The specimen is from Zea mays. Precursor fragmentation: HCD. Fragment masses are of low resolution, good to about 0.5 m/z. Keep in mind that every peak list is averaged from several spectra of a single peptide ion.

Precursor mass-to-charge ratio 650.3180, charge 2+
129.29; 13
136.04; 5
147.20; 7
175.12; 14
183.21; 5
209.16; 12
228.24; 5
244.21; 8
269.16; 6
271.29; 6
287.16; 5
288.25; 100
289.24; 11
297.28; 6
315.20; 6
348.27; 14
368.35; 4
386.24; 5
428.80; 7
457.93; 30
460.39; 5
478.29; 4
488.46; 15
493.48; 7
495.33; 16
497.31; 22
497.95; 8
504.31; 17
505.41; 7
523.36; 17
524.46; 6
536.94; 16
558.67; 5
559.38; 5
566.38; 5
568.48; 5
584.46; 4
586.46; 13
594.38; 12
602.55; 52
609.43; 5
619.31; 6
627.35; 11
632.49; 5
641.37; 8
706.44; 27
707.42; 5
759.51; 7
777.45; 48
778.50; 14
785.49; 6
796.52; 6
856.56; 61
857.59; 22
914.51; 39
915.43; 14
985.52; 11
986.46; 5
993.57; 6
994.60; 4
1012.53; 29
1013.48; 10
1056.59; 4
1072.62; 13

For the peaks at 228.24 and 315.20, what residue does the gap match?
Taking the difference yields 86.96, in agreement with serine (S), residue mass 87.03.

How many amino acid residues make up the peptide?
It has 13 residues.

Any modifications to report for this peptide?
None.

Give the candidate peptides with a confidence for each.
AGVSAHASDTDLR, 0.99

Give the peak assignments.
129.29 b2, 175.12 y1, 228.24 b3, 271.29 y2-NH3, 287.16 a4, 288.25 y2, 297.28 b4-H2O, 315.20 b4, 368.35 b5-H2O, 457.93 y8^2, 493.48 y9^2, 495.33 a6, 504.31 y4, 523.36 b6, 524.46 b6 M+1, 536.94 y10^2, 566.38 a7, 586.46 y11^2, 594.38 b7, 619.31 y5, 641.37 prec-H2O^2, 706.44 y6, 707.42 y6 M+1, 759.51 y7-H2O, 777.45 y7, 778.50 y7 M+1, 796.52 b9, 914.51 y8, 915.43 y8 M+1, 985.52 y9, 986.46 y9 M+1, 1012.53 b11, 1013.48 b11 M+1, 1072.62 y10

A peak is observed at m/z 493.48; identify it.
Peak at m/z 493.48, assigned y9^2: the last 9 residues (AHASDTDLR), charge 2+.

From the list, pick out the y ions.
y1, y2, y4, y5, y6, y7, y8, y9, y10 and y11.